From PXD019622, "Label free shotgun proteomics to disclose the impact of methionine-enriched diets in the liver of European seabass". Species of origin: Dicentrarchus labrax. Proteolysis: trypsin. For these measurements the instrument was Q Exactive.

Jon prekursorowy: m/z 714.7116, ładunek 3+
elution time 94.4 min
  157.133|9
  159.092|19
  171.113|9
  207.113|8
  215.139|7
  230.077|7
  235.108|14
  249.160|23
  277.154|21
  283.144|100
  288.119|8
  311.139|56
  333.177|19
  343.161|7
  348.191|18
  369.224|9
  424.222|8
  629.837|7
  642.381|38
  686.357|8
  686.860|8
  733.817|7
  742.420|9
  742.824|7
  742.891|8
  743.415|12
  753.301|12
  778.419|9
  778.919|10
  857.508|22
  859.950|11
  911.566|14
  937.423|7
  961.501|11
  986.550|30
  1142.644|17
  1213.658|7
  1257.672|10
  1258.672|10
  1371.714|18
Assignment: FYIYAINDGVESKPLVGEK (prob. 99%)
PTMs: none; Precursor mass error: +4.0 ppm; Intensity explained: 74%; Bonds covered: 10 of 18; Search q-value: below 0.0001; Observed mass: 2141.113 Da; Stretches of unproven order: F1-Y2, A5-I6, G9-V10, S12-K13, P14-V16, G17-K19
Marked peaks: YA-CO internal 207.113, ND internal 230.077, YA internal 235.108, YI-CO internal 249.160, YI internal 277.154, a2 283.144, b2 311.139, y3 333.177, IND internal 343.161, IYA internal 348.191, b3 424.222, y6 642.381, y13^2+ 686.357, y13^2+ isotope 686.860, y15^2+ 778.419, y15^2+ isotope 778.919, y8 857.508, y16^2+ 859.950, y9 986.550, y11 1142.644, y12 1257.672, y12 isotope 1258.672, y13 1371.714